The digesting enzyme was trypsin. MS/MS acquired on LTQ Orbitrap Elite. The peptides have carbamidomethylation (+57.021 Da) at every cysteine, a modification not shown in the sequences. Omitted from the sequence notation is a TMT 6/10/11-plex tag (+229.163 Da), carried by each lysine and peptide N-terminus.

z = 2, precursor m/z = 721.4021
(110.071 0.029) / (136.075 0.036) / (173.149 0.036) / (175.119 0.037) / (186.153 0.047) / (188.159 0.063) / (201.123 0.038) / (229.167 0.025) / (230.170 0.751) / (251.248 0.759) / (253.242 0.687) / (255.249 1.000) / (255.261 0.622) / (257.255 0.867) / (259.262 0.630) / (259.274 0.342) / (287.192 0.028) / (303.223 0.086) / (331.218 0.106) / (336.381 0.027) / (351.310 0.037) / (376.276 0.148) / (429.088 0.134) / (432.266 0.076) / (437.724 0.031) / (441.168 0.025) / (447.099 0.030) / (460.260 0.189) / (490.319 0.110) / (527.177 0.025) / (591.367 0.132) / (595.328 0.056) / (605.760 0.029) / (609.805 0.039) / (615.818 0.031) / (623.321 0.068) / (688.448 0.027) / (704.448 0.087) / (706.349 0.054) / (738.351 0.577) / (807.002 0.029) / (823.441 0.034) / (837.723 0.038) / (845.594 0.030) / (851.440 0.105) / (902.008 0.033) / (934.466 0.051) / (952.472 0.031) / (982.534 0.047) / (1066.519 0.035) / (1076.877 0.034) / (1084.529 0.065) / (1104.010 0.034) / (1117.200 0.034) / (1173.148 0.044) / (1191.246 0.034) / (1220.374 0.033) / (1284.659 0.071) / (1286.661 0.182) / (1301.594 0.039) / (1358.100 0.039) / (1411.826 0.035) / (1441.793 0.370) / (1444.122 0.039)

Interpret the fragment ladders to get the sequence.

Precursor: m/z 721.4021; charge: 2+; neutral mass: 1440.790 Da.

y ladder, starting at 19.018 for water plus a proton, read from the C-terminus:
y1 376.276: +357.258 = K(+229.16)
y2 490.319: +114.043 = N
y3 591.367: +101.048 = T
y4 704.448: +113.081 = L/I
y6 982.534: +278.086 = perhaps D + Y, or M + M(+15.99) (order unknown)
Last y ion to whole peptide (MH+): 459.26 = perhaps E + T, or M + V, after taking off the terminal +229.16 (order unknown)

b ladder, starting at 1.007 for a proton, read from the N-terminus:
b1 331.218: +330.211 = T with the terminal +229.16
b2 460.260: +129.042 = E
b3 623.321: +163.061 = Y
b4 738.351: +115.030 = D
b5 851.440: +113.089 = L/I
b6 952.472: +101.032 = T
b7 1066.519: +114.047 = N
Delta (MH+ - H2O - last b): 357.27 = K(+229.16)

Result: TEYDLTNK, 1440.787 Da (calculated). Note that the steps do not separate L from I.

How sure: 99%
Peak identities: 136.075 Imm-Y | 230.170 cleaved tag | 303.223 a1+ | 331.218 b1+ | 376.276 y1+ | 432.266 a2+ | 460.260 b2+ | 490.319 y2+ | 591.367 y3+ | 595.328 a3+ | 623.321 b3+ | 704.448 y4+ | 738.351 b4+ | 823.441 a5+ | 851.440 b5+ | 934.466 b6-H2O+ | 952.472 b6+ | 982.534 y6+ | 1066.519 b7+ | 1441.793 precursor+